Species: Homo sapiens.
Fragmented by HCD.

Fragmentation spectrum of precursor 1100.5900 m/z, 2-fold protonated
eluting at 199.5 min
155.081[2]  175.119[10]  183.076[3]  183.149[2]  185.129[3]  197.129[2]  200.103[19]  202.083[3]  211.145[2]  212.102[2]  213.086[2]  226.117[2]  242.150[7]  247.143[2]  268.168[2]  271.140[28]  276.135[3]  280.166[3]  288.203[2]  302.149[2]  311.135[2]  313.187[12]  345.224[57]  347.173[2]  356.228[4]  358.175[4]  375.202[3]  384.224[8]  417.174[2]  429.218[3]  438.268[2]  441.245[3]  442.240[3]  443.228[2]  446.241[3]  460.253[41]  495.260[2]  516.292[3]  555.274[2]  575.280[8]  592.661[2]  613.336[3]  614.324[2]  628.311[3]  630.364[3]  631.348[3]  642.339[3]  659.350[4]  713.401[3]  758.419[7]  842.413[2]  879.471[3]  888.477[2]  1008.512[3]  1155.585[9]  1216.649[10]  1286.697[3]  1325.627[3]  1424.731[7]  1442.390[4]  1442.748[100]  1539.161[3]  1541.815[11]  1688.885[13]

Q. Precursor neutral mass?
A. 2199.165 Da, the result of (m/z minus 1.00728) times 2.

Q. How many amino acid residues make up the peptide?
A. Its length is 20 residues.

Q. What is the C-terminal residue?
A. Arginine (R).

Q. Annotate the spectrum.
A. y1 +R 175.119 | y2 +L 288.203 | y3 +G 345.224 | y4 +N(+0.98) 460.253 | y5 +D 575.280 | y8 +SLL 888.477 | y11 +TQV 1216.649 | y13 +PE 1442.748 | y14 +V 1541.815 | y15 +F 1688.885 | b2 +AQ 200.103 | b3 +A 271.140 | b4 +L 384.224 | b6 +QF 659.350 | b7 +V 758.419 | y4-H2O 442.240 | y4-NH3 443.228 | y13-H2O 1424.731 | b2-NH3 183.076 | b5-NH3 495.260 | a4 356.228 | internal AL 185.129 | internal VP 197.129 | internal LQ 242.150 | internal FV 247.143 | internal QF 276.135 | internal QAL 313.187 | internal QFV 375.202 | internal QALQ 441.245 | internal PETQV 555.274

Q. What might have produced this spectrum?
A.
1. AQALQFVPETQVSLLDN(+0.98)GLR - very high, 99%

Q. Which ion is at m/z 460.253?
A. m/z 460.253 is due to y4, that is, the last 4 residues (NGLR), charge 1+.

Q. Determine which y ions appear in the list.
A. y1, y2, y3, y4, y5, y8, y11, y13, y14 and y15.

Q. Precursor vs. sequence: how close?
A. Computed m/z 1100.5841, giving +5.4 ppm error.

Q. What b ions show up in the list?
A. b2, b3, b4, b6 and b7.